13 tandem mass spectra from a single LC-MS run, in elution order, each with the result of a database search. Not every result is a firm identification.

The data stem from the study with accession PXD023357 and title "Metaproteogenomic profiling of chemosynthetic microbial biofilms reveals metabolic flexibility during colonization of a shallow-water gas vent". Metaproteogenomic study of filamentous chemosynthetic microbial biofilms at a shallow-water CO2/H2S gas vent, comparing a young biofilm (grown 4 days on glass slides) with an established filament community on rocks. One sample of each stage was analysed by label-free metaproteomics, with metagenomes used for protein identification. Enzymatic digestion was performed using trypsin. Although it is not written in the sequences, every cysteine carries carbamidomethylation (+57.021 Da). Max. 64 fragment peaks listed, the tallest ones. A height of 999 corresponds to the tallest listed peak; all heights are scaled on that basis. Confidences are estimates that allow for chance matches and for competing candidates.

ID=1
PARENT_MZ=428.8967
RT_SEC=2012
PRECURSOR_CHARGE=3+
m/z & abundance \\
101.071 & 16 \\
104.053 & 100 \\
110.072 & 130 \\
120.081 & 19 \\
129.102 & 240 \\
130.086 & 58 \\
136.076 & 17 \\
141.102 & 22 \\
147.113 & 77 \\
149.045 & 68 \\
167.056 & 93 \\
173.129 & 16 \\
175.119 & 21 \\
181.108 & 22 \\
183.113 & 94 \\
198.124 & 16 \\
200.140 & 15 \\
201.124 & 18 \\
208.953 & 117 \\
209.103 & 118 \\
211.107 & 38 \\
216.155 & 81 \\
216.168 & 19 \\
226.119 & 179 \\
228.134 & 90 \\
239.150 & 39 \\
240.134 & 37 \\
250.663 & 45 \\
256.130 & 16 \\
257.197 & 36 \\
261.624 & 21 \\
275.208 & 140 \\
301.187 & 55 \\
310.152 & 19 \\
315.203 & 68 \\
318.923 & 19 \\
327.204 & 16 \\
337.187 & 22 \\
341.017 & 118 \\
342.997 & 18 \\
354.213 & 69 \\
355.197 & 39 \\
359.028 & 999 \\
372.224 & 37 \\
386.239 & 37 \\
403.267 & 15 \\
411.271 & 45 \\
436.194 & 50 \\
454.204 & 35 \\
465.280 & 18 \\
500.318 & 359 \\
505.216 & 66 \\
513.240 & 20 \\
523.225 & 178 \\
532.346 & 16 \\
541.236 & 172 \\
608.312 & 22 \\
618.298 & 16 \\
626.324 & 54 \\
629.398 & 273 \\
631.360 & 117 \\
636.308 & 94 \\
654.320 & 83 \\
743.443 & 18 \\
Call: HATGSSIMPQKK (99%)
Chemical formula: C54H93N17O17S
Calculated mass: 1283.6656 Da
Explained intensity: 44%
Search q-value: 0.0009
Neutral mass: 1283.668 Da
Order taken from the database: H1-A2, G4-S5
Peak identities: {"y4": 500.318, "y1-H2O": 129.102, "b6-H2O": 523.225, "b6": 541.236, "y2": 275.208, "H immonium": 110.072, "b2": 209.103, "y5": 631.360, "M immonium": 104.053, "b7-H2O": 636.308, "b7": 654.320, "y1": 147.113, "int. PQK": 354.213, "y1-NH3": 130.086, "a7": 626.324, "b5-H2O": 436.194, "y4²⁺": 250.663, "y3-NH3": 386.239, "y2-H2O": 257.197, "b5": 454.204, "a2": 181.108, "a6": 513.240, "b3": 310.152, "Q immonium": 101.071, "y3": 403.267}

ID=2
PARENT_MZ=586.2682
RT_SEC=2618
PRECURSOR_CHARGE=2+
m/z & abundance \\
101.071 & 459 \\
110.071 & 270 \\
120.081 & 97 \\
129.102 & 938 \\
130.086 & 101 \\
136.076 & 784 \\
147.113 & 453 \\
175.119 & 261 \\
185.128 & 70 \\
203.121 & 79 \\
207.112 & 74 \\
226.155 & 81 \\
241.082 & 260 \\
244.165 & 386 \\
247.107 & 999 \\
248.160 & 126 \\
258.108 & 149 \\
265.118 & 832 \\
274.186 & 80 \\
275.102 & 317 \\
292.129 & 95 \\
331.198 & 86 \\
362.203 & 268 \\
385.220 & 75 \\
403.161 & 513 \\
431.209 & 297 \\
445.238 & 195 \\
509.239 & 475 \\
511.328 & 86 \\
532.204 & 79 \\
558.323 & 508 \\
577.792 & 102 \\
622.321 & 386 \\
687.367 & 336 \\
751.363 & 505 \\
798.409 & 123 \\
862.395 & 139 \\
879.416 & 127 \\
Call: EYQELM[Oxidation]NTK (99%)
Chemical formula: C49H78N12O19S
Calculated mass: 1170.5227 Da
Explained intensity: 72%
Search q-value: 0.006
Neutral mass: 1170.522 Da
Order taken from the database: E1-Y2
Peak identities: {"y1-H2O": 129.102, "a2": 265.118, "Y immonium": 136.076, "b3-H2O": 403.161, "y5-CH4SO": 558.323, "y6": 751.363, "y4": 509.239, "Q immonium": 101.071, "y1": 147.113, "y5": 622.321, "y6-CH4SO": 687.367, "b2-H2O": 275.102, "y7-H2O²⁺": 431.209, "y3": 362.203, "y4-CH4SO": 445.238, "int. QE": 258.108, "y7-NH3": 862.395, "y7": 879.416, "y2": 248.160, "y1-NH3": 130.086, "int. YQ": 292.129, "b4-H2O": 532.204}

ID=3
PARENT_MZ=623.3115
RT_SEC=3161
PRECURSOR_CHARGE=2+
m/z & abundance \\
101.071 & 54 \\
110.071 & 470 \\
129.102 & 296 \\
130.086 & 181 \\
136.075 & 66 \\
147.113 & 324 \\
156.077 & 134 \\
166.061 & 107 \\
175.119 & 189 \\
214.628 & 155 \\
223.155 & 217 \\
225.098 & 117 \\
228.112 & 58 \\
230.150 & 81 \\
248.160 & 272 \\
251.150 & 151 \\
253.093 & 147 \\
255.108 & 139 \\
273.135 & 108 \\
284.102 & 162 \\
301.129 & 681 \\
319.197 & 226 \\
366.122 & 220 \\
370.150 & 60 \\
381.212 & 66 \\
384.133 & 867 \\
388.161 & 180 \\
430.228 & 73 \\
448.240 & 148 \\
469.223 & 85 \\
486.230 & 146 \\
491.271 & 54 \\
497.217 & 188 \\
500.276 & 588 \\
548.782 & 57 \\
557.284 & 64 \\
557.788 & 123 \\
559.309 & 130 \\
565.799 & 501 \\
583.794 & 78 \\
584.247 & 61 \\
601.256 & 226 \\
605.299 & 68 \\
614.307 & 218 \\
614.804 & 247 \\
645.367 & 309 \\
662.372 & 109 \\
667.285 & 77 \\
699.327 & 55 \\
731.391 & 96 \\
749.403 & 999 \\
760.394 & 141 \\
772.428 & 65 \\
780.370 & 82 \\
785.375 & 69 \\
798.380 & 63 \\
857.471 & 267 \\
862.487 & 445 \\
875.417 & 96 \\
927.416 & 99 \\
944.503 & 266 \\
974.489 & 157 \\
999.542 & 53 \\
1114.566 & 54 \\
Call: DRVDDALNATR (99%)
Chemical formula: C49H84N18O20
Calculated mass: 1244.6109 Da
Explained intensity: 26%
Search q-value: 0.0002
Neutral mass: 1244.608 Da
Order taken from the database: A6-L7, N8-T10
Peak identities: {"b5²⁺": 301.129, "y10²⁺": 565.799, "y6": 645.367, "prec-NH3²⁺": 614.804, "b5": 601.256, "prec-H2O²⁺": 614.307, "y1": 175.119, "y9": 974.489, "b4": 486.230, "y7": 760.394, "b2-NH3": 255.108, "y8": 875.417, "b7": 785.375, "y10-NH3²⁺": 557.284}

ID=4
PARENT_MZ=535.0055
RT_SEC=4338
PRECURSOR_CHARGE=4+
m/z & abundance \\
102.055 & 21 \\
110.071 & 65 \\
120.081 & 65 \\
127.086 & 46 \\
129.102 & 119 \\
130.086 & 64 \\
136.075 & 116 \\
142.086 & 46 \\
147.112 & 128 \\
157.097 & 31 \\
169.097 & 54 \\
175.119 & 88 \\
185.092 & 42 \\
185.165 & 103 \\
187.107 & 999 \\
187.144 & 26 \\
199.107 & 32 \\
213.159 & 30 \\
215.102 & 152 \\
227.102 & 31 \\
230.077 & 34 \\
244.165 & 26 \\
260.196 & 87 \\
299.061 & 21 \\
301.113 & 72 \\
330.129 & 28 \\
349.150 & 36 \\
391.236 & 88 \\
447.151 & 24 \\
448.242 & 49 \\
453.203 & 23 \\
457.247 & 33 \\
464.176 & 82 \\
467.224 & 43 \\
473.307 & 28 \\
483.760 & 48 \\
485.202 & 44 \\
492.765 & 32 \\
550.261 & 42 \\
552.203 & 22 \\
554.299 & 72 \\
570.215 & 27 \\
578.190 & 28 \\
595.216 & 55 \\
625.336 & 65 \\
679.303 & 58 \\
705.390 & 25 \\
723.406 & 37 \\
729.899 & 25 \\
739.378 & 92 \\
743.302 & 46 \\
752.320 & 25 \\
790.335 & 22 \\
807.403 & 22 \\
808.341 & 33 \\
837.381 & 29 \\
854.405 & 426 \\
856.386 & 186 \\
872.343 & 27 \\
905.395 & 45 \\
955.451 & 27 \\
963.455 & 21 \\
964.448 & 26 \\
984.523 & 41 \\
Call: KGHYLNVTAPSPEEM[Oxidation]YER (90%)
Chemical formula: C93H141N25O31S
Calculated mass: 2135.9946 Da
Explained intensity: 20%
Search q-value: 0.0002
Neutral mass: 2135.993 Da
Order taken from the database: K1-T8, P10-S11, E14-M15, Y16-E17
Peak identities: {"Y immonium": 136.075, "y1": 175.119, "H immonium": 110.071, "y5-CH4SO": 679.303, "b2-NH3": 169.097, "b8-H2O²⁺": 448.242, "b9-H2O²⁺": 483.760, "y5": 743.302, "y7-CH4SO": 905.395, "y7²⁺": 485.202, "y3": 467.224, "y4-CH4SO": 550.261, "b9": 984.523, "y6-CH4SO": 808.341, "b8²⁺": 457.247, "b9²⁺": 492.765, "y6": 872.343, "y7-CH4SO²⁺": 453.203, "E immonium": 102.055}
Probable co-eluting peptide: DVDNAYMIK/2 at m/z 534.76, with y1 147.112, b2 215.102, y2 260.196, b3 330.129, y3 391.236, y4 554.299, y5 625.336, y6 739.378, y7 854.405

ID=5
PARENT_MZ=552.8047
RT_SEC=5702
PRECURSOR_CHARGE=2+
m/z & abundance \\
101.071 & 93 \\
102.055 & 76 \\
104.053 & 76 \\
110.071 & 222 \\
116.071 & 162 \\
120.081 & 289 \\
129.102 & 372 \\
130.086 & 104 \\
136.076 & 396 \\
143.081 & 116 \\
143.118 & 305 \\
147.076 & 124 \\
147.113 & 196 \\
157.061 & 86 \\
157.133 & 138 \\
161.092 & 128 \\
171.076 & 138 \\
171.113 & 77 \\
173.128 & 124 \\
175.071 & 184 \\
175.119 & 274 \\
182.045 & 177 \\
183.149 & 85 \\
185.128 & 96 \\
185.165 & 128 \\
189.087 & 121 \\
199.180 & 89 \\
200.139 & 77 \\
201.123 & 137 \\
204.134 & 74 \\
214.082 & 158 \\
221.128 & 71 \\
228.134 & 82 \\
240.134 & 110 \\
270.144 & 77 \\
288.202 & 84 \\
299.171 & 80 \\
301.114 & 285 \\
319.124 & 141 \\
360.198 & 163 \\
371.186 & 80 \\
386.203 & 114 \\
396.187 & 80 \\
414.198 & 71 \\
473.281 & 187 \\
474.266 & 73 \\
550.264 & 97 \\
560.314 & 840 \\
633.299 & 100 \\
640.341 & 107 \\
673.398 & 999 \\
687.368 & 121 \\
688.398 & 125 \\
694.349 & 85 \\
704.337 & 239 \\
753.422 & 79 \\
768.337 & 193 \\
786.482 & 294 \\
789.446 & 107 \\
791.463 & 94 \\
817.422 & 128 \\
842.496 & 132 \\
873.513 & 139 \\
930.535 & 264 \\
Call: SSGSILSLANR (99%)
Chemical formula: C45H81N15O17
Calculated mass: 1103.5935 Da
Explained intensity: 41%
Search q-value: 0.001
Neutral mass: 1103.595 Da
Order taken from the database: A9-N10
Peak identities: {"y6": 673.398, "y5": 560.314, "y7": 786.482, "b4-H2O": 301.114, "y1": 175.119, "y9": 930.535, "y4": 473.281, "b2": 175.071, "y3": 360.198, "b3-H2O": 214.082, "b4": 319.124, "y8": 873.513, "a2": 147.076, "int. SLAN": 386.203, "b2-H2O": 157.061, "int. LAN": 299.171, "b5-H2O": 414.198}

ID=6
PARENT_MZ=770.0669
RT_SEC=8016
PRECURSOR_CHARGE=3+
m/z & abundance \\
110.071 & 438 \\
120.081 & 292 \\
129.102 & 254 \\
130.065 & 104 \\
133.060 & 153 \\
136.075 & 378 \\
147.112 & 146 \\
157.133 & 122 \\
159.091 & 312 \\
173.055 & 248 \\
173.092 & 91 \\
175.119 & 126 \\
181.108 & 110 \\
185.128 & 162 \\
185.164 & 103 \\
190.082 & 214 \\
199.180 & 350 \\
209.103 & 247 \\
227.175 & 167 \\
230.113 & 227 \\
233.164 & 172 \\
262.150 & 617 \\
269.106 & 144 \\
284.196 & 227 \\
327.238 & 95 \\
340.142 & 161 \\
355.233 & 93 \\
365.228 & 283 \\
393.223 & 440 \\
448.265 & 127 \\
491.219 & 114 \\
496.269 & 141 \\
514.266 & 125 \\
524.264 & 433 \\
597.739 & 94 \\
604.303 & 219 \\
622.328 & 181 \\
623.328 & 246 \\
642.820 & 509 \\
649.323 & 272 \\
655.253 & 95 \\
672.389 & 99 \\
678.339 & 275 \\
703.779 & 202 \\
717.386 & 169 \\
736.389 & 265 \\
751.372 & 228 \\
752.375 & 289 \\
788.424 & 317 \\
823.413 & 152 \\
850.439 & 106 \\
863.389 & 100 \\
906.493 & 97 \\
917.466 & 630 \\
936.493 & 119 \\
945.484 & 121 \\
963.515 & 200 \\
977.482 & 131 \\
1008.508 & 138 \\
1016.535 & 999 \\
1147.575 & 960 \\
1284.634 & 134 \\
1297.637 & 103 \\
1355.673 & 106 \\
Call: LIGAPPGYVGYEQGGLLTEM[Oxidation]VK (90%)
Chemical formula: C105H166N24O32S
Calculated mass: 2307.1821 Da
Explained intensity: 18%
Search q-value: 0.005
Neutral mass: 2307.179 Da
Order taken from the database: P5-Q13, G15-L16, L17-V21
Peak identities: {"Y immonium": 136.075, "a2": 199.180, "y6": 736.389, "y1-H2O": 129.102, "b3": 284.196, "y9": 963.515, "b2": 227.175, "y1": 147.112, "y18²⁺": 977.482, "y18-CH4SO²⁺": 945.484, "y6-CH4SO": 672.389, "y8": 906.493, "a4": 327.238, "b4": 355.233}

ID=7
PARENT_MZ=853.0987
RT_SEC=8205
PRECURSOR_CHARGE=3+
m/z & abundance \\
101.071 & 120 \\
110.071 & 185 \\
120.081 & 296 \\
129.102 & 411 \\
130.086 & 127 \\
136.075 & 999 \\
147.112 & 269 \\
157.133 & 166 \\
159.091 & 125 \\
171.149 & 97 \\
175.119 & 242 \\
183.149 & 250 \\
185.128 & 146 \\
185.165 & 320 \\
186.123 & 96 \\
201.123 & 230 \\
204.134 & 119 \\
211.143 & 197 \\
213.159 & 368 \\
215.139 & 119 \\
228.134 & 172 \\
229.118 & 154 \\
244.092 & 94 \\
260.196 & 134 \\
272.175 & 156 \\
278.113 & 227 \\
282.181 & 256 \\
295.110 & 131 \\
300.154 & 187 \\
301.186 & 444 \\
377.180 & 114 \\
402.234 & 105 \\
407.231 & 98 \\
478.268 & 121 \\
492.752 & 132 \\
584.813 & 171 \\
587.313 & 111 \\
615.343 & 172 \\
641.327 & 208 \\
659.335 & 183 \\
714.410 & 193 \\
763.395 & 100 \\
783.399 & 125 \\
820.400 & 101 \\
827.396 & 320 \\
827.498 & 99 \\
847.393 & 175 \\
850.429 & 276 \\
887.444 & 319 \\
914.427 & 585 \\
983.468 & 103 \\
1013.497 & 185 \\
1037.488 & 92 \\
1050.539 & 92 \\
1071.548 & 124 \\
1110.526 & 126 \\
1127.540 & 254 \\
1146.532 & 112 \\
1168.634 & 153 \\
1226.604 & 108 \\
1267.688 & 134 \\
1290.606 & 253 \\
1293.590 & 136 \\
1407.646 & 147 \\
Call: DIKENSSLPLAVYNVSGEYSMLK (99%)
Chemical formula: C113H181N27O38S
Calculated mass: 2556.2782 Da
Explained intensity: 43%
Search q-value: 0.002
Neutral mass: 2556.274 Da
Order taken from the database: D1-I2, K3-L8, L10-A11, G17-E18, S20-M21
Peak identities: {"Y immonium": 136.075, "y8": 914.427, "y1-H2O": 129.102, "y7": 827.396, "b8": 887.444, "y1": 147.112, "int. PLA": 282.181, "y10": 1127.540, "y11": 1290.606, "a2": 201.123, "y5": 641.327, "y9": 1013.497, "b11²⁺": 584.813, "b2": 229.118, "b12": 1267.688, "y2": 260.196, "b9²⁺": 492.752, "y1-NH3": 130.086, "y4": 478.268, "y6-NH3²⁺": 377.180}

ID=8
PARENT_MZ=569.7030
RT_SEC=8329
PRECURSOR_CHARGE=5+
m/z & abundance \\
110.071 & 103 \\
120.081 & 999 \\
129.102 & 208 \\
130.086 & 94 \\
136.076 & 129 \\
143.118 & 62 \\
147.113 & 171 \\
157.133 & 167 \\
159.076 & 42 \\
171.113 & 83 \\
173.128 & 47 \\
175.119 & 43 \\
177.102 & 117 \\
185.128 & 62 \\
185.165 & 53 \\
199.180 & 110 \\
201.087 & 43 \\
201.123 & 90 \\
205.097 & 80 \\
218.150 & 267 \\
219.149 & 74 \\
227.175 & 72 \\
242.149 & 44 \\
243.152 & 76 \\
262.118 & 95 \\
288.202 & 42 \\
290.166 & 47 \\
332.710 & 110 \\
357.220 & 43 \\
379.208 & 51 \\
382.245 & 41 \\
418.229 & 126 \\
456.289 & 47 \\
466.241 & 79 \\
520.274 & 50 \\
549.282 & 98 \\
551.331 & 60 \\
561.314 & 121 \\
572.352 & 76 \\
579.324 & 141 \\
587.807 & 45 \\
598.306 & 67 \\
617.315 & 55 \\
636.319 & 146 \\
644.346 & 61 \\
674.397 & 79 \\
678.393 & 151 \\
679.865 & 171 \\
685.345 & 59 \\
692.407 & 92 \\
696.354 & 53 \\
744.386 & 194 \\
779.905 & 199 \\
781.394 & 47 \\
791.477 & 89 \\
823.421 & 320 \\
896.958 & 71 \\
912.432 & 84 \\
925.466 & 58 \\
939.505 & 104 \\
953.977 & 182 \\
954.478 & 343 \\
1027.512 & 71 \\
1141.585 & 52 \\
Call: IGAIHSIVFGGFSAEALKDRIEDAEAK (99%)
Chemical formula: C127H202N34O40
Calculated mass: 2843.4818 Da
Explained intensity: 80%
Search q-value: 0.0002
Neutral mass: 2843.479 Da
Order taken from the database: I1-G2, I4-S6, K18-D19, R20-D23, A24-E25
Peak identities: {"F immonium": 120.081, "y18²⁺ 13C": 954.478, "y15²⁺": 823.421, "y2": 218.150, "y1-H2O": 129.102, "y14²⁺": 779.905, "y13²⁺": 744.386, "y18²⁺": 953.977, "y1": 147.113, "y12²⁺": 679.865, "int. AI-CO": 157.133, "y18³⁺": 636.319, "b6": 579.324, "y4": 418.229, "b6-H2O": 561.314, "int. FG-CO": 177.102, "H immonium": 110.071, "y15³⁺": 549.282, "int. FGG": 262.118, "y1-NH3": 130.086, "b7": 692.407, "y2-NH3": 201.123, "b8": 791.477, "b2": 171.113, "int. FG": 205.097, "y8²⁺": 466.241, "b7-H2O": 674.397, "y16²⁺": 896.958, "y19²⁺": 1027.512, "y16³⁺": 598.306, "a2": 143.118, "int. AI": 185.128, "y11²⁺": 644.346, "a6": 551.331, "y19³⁺": 685.345, "y17²⁺": 925.466, "y17³⁺": 617.315, "int. GAIH": 379.208, "y14³⁺": 520.274, "b6²⁺": 290.166, "y10²⁺": 587.807, "b3": 242.149, "int. AE": 201.087, "int. SA": 159.076}

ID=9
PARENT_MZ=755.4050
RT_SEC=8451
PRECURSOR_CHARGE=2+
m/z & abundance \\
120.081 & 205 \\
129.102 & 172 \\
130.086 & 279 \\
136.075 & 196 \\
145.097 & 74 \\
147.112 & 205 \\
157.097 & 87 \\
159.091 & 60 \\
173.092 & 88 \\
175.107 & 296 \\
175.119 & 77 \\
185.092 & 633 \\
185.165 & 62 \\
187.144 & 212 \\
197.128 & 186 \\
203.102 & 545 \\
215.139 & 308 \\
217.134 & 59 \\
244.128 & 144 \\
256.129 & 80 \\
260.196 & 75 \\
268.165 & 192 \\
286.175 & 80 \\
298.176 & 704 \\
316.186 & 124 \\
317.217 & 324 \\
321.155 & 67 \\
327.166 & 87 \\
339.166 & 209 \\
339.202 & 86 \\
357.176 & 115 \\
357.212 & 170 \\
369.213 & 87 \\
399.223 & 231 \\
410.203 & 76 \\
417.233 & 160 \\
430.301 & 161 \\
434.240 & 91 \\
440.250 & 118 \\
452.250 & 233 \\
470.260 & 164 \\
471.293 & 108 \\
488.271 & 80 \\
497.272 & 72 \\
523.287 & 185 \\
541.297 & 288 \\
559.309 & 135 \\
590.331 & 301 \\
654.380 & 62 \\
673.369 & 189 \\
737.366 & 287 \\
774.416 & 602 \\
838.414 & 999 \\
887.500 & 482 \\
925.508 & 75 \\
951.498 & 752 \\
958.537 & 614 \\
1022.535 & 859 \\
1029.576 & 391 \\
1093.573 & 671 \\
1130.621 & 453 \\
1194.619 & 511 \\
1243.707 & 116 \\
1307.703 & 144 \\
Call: TTLTAAITM[Oxidation]CLGLK (99%)
Chemical formula: C64H116N16O21S2
Calculated mass: 1508.7942 Da
Explained intensity: 85%
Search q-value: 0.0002
Neutral mass: 1508.795 Da
Order taken from the database: none
Peak identities: {"y7": 838.414, "y9": 1022.535, "y8": 951.498, "b3-H2O": 298.176, "y10": 1093.573, "b2-H2O": 185.092, "y9-CH4SO": 958.537, "y7-CH4SO": 774.416, "b2": 203.102, "y11": 1194.619, "y8-CH4SO": 887.500, "y11-CH4SO": 1130.621, "y10-CH4SO": 1029.576, "y3": 317.217, "int. TL": 215.139, "y5": 590.331, "a2": 175.107, "b6-H2O": 541.297, "y6": 737.366, "y1-NH3": 130.086, "b4-H2O": 399.223, "int. TL-CO": 187.144, "y1": 147.112, "int. LTA-H2O": 268.165, "y6-CH4SO": 673.369, "int. TL-H2O": 197.128, "y1-H2O": 129.102, "int. LTAA": 357.212, "b5-H2O": 470.260, "y4": 430.301, "b4": 417.233, "int. TAA": 244.128, "y12": 1307.703, "b6": 559.309, "b3": 316.186, "y12-CH4SO": 1243.707, "int. TA": 173.092, "int. LTA": 286.175, "b5": 488.271, "y2": 260.196, "int. TA-CO": 145.097, "b7-H2O": 654.380}

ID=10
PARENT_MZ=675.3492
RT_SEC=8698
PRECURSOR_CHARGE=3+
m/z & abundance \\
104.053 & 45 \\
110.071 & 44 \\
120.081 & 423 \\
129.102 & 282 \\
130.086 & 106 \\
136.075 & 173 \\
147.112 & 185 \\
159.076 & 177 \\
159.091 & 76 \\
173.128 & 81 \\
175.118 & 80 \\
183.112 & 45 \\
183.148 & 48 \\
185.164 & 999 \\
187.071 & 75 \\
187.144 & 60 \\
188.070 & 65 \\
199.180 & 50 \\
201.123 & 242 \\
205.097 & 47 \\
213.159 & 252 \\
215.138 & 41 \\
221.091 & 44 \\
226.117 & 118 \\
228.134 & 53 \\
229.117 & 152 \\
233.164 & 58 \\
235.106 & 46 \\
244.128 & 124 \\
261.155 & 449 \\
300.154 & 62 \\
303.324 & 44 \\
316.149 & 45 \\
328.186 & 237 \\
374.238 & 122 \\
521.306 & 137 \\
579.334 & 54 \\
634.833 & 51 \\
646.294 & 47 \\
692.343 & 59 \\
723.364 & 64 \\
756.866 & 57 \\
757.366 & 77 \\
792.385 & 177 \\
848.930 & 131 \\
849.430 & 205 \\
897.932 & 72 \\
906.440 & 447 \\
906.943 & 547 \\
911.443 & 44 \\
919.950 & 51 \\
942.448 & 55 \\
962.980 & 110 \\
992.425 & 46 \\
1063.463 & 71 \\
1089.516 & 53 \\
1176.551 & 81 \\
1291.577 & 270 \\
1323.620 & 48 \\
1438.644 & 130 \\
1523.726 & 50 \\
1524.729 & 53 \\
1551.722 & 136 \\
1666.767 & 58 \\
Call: VIDLAEDRELFSDFINK (99%)
Chemical formula: C91H142N22O30
Calculated mass: 2023.0262 Da
Explained intensity: 69%
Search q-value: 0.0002
Neutral mass: 2023.026 Da
Order taken from the database: R8-F11, S12-D13
Peak identities: {"a2": 185.164, "y15²⁺ 13C": 906.943, "y2": 261.155, "y15²⁺": 906.440, "F immonium": 120.081, "y1-H2O": 129.102, "b2": 213.159, "int. ID-CO": 201.123, "b3": 328.186, "y14²⁺ 13C": 849.430, "y1": 147.112, "y13²⁺": 792.385, "int. ID": 229.117, "y4": 521.306, "y14²⁺": 848.930, "y2-NH3": 244.128, "y3": 374.238, "y16²⁺": 962.980, "y1-NH3": 130.086, "y12²⁺ 13C": 757.366, "y15-NH3²⁺": 897.932, "y6": 723.364, "int. DLA": 300.154, "y11²⁺": 692.343, "y12²⁺": 756.866, "int. IN": 228.134, "y10²⁺": 634.833, "int. FS": 235.106}

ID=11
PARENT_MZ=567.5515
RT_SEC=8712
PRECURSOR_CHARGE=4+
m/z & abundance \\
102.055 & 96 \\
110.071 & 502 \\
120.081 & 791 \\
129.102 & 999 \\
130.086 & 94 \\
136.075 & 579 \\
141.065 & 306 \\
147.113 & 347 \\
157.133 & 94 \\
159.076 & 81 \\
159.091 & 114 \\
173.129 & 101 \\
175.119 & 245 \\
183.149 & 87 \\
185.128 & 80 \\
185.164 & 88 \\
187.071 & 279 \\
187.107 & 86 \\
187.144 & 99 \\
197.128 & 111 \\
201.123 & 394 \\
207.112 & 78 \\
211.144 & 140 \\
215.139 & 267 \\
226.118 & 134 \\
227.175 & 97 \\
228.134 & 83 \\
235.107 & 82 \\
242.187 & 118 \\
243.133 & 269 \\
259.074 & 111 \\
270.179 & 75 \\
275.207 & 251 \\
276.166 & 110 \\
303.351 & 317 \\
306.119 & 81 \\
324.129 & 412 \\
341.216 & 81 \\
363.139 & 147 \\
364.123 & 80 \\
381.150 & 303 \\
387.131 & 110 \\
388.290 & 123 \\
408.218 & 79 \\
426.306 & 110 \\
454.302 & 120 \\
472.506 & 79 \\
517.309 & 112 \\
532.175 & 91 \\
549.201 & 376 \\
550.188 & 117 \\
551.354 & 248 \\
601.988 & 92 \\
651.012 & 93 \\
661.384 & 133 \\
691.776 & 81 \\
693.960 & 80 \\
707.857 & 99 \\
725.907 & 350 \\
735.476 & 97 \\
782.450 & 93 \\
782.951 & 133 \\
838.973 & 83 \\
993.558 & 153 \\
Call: ADLEM[Oxidation]QIESLKEELAYLKK (99%)
Chemical formula: C100H167N23O34S
Calculated mass: 2266.1767 Da
Explained intensity: 34%
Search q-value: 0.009
Neutral mass: 2266.177 Da
Order taken from the database: A1-D2, L3-Q6, S9-K11, L14-A15
Peak identities: {"y1-H2O": 129.102, "Y immonium": 136.075, "y12²⁺": 725.907, "y1": 147.113, "b2": 187.071, "y2": 275.207, "y4": 551.354, "y8": 993.558, "y11²⁺": 661.384, "y13²⁺ 13C": 782.951, "y3": 388.290, "y6": 735.476, "E immonium": 102.055, "y1-NH3": 130.086, "y13²⁺": 782.450, "a2": 159.076}

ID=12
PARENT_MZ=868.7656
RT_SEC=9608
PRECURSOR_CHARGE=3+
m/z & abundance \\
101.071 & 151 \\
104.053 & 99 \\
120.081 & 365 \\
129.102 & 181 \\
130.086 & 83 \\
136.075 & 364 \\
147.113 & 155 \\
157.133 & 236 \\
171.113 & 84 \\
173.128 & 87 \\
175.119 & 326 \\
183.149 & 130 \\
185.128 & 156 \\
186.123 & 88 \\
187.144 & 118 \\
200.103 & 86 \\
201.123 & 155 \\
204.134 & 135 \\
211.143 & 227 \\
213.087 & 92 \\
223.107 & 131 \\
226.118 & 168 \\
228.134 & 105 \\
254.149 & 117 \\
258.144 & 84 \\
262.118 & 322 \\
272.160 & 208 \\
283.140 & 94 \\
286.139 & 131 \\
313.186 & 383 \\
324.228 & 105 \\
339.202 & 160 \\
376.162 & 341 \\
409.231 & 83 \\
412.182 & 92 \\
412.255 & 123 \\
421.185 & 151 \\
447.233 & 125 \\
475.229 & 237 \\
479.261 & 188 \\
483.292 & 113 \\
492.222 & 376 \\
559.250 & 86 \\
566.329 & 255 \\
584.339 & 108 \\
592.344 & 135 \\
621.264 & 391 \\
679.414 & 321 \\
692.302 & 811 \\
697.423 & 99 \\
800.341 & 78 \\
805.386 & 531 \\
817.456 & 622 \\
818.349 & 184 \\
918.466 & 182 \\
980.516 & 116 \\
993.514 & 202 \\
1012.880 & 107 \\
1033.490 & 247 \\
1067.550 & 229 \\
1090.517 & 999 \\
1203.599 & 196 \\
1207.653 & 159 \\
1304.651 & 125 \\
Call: IAQVATISANSDETIGDLIAEAMDR (99%)
Chemical formula: C108H182N30O42S
Calculated mass: 2603.2749 Da
Explained intensity: 55%
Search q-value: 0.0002
Neutral mass: 2603.275 Da
Order taken from the database: I1-A2, S8-E13, M23-D24
Peak identities: {"y10": 1090.517, "y6": 692.302, "y7": 805.386, "y5": 621.264, "b3": 313.186, "y4": 492.222, "y1": 175.119, "b7-H2O": 679.414, "b6-H2O": 566.329, "y9": 1033.490, "a2": 157.133, "int. VAT": 272.160, "y11": 1203.599, "y8": 918.466, "b2": 185.128, "int. IS": 201.123, "y3": 421.185, "Q immonium": 101.071, "int. IGD": 286.139, "y12": 1304.651, "b4": 412.255, "int. VAT-H2O": 254.149, "b5": 483.292, "b6": 584.339, "int. QV": 228.134, "b7": 697.423, "M immonium": 104.053, "int. IS-CO": 173.128, "int. AQ": 200.103, "int. VA": 171.113}

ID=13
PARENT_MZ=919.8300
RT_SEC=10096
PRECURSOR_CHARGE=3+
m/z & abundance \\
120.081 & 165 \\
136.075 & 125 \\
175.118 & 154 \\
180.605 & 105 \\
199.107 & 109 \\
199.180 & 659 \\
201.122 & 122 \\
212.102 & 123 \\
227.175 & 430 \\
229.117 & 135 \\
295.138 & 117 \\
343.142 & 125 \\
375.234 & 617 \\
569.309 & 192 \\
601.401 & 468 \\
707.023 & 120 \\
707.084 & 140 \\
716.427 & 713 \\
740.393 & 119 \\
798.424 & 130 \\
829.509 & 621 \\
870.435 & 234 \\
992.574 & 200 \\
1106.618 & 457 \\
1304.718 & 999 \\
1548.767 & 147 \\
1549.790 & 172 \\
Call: LLATEPNMLLLDEPTNYLDLLSLR (45%); or LLATEPNMLLLDEPTNYLDILSLR (45%)
Neutral mass: 2756.468 Da
Peak identities (best match): {"y11": 1304.718, "y6": 716.427, "a2": 199.180, "y7": 829.509, "y3": 375.234, "y5": 601.401, "y9": 1106.618, "b2": 227.175, "b8": 870.435, "y8": 992.574, "int. PNMLL": 569.309, "y1": 175.118, "int. LD": 229.117, "int. PNM": 343.142, "Y immonium": 136.075, "int. PN": 212.102, "int. LS": 201.122, "int. PT": 199.107}